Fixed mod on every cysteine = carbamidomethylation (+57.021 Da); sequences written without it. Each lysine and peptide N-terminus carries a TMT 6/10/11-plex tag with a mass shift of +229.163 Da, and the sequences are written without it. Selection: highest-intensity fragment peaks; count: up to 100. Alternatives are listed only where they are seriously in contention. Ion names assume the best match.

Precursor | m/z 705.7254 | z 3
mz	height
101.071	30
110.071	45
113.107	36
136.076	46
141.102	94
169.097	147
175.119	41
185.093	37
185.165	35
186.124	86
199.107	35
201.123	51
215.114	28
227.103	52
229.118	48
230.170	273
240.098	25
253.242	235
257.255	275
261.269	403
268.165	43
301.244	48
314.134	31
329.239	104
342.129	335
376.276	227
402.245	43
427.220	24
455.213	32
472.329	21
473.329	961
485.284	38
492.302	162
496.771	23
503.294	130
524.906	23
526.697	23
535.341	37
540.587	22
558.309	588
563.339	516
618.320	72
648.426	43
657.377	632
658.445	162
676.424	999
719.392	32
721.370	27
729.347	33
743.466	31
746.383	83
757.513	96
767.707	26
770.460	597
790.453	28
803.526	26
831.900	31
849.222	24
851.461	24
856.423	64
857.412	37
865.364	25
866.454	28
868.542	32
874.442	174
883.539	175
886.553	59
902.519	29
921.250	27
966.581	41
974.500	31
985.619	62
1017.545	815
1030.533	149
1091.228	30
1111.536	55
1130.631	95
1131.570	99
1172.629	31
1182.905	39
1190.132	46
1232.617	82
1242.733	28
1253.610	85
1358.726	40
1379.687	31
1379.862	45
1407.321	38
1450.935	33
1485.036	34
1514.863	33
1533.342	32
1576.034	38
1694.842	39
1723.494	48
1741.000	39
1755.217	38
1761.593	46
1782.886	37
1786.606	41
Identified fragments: 175.12 -> y1 +R; 402.25 -> y4 +GLG; 503.29 -> y5 +T; 618.32 -> y6 +D; 746.38 -> y7 +Q; 874.44 -> y8 +Q; 1030.53 -> y10 +GV; 1131.57 -> y11 +T; 1232.62 -> y12 +T; 329.24 -> b1 +V; 558.31 -> b3 +ND; 657.38 -> b4 +V; 770.46 -> b5 +I; 883.54 -> b6 +L; 215.11 -> y2-NH3; 485.28 -> y5-H2O; 729.35 -> y7-NH3; 856.42 -> y8-H2O; 857.41 -> y8-NH3; 966.58 -> b7-H2O; 301.24 -> a1; 101.07 -> imm. Q; 230.17 -> whole tag
ID: VNDVILTTGVQQDTGLGR (99%)
Formula: C87[13C]4H156N25[15N]O31
Mass error: +0.4 ppm
Explained intensity: 31%
Cleavages seen: 13 of 17
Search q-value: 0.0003
Taxon: Mytilus galloprovincialis
Precursor neutral mass: 2114.154 Da
Order taken from the database: N2-D3, G9-V10, G15-G17

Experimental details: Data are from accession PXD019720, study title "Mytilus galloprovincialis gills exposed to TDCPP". Source organism: Mytilus galloprovincialis. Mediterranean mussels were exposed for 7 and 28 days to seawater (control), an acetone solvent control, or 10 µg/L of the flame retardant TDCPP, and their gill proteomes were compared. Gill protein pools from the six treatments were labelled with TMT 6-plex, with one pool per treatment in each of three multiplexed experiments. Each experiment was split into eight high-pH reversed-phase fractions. Experimental condition: run type: fraction series; material: gills; mixed conditions: control, solvent control (acetone) and TDCPP 10 µg/L at 7 and 28 days; extract: high pH reversed-phase peptide fraction; fraction: fraction 4. enzyme=trypsin. Recorded on LTQ Orbitrap Elite.